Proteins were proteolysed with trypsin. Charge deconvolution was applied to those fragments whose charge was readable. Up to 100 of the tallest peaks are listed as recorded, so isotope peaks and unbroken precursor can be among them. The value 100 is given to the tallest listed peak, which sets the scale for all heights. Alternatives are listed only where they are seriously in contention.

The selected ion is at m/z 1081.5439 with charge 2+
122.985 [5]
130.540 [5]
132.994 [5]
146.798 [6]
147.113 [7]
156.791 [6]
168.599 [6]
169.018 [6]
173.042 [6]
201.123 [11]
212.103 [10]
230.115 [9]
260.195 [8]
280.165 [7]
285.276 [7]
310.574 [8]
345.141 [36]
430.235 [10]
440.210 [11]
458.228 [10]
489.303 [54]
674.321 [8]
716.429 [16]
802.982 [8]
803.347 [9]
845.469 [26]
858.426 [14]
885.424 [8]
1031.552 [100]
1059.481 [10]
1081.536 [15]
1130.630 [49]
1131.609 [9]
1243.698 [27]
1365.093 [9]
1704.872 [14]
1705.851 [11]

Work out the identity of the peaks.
{"147.11": "y1", "201.12": "internal IS", "212.10": "b3-H2O", "230.12": "b3", "260.20": "y2", "345.14": "b4", "440.21": "b5-H2O", "458.23": "b5", "489.30": "y4", "716.43": "y6", "845.47": "y7", "1031.55": "y8", "1130.63": "y9", "1243.70": "y10", "1704.87": "y14"}

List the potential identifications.
GTADISDMQLVWENITQLK
Estimated probability: 99%

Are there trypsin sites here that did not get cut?
There are none.